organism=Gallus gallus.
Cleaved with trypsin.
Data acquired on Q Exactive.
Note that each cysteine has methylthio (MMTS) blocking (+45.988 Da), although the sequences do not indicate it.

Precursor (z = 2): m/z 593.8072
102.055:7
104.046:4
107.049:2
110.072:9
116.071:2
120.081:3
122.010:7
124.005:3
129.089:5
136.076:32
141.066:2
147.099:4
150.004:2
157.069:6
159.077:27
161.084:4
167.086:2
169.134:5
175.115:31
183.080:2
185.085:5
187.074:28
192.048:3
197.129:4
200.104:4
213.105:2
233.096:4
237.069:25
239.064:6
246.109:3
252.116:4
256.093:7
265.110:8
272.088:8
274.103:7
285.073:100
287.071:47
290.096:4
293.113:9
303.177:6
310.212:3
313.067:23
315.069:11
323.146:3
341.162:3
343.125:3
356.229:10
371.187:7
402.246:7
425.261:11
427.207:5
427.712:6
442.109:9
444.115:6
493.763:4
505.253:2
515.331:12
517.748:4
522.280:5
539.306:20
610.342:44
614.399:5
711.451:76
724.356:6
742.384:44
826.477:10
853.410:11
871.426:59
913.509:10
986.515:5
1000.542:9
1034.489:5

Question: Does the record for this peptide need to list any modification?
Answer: No, none to report.

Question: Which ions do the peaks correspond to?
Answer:
y2	303.177
y3	402.246
y4	515.331
y5	614.399
y6	711.451
y6++	356.229
y7	826.477
y8	913.509
y9	1000.542
b2	187.074
b3	274.103
b3-H2O	256.093
b4-H2O	343.125
a2	159.077
a3	246.109
internal-SSD-H2O	272.088
internal-SSD	290.096
internal-PVL	310.212

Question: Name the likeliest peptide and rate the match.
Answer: DASSDPVLVQR [0.99]

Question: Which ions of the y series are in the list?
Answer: y2, y3, y4, y5, y6, y7, y8 and y9.